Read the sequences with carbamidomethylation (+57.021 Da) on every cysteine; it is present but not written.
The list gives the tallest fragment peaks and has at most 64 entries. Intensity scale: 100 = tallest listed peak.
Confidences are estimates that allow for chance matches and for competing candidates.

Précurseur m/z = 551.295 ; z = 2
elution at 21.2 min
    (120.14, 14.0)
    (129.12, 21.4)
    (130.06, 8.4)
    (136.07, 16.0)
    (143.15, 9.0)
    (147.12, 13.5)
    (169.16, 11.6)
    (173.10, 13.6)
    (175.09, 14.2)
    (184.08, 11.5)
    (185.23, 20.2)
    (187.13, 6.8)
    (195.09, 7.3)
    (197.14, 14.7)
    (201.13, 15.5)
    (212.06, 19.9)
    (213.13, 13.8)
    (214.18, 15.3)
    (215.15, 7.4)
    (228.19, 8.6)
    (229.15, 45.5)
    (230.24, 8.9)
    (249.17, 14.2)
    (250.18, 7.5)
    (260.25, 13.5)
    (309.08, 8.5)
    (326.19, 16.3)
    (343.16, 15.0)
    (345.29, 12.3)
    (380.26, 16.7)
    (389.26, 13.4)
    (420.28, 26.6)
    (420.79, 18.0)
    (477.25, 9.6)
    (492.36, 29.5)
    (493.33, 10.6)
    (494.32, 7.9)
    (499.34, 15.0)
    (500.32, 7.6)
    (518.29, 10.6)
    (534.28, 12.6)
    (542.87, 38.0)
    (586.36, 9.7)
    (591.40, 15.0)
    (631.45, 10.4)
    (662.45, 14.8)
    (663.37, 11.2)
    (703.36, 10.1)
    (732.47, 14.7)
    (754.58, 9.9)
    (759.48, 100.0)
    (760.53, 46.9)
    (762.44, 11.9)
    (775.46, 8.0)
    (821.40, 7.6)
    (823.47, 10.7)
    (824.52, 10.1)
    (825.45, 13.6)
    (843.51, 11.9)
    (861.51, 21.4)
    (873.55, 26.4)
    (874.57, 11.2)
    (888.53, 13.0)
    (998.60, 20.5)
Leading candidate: NNNPAVFGIR (prob. 99%)
Modifications: none
Chemical formula: C48H76N16O14
Calculated mass: 1100.5727 Da
Share of listed intensity explained: 41%
Cleavages seen: 7 of 9
Source protein: Probable translation initiation factor IF-2 (infB, A9A2Z7)
Location: 479-488
Protein's organism: Nitrosopumilus maritimus
Residues the ladder does not order: G8-I9
Assignments: 120.14 imm F, 175.09 y1, 201.13 a2, 212.06 b2-17, 229.15 b2, 326.19 b3-17, 343.16 b3, 345.29 y3, 380.26 y7^2+, 492.36 y4, 493.33 y4 iso1, 591.40 y5, 662.45 y6, 759.48 y7, 760.53 y7 iso1, 873.55 y8, 874.57 y8 iso1

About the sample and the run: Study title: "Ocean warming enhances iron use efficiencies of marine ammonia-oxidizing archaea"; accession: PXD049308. The sample was taken from Nitrosopumilus maritimus SCM1. The sample: strain: SCM1; material: whole cells; medium: trace metal clean medium with 1 mM ammonia. The proteins were cleaved with trypsin. Instrument of acquisition: Orbitrap Fusion. The fragment scans are low resolution (about ±0.5 m/z).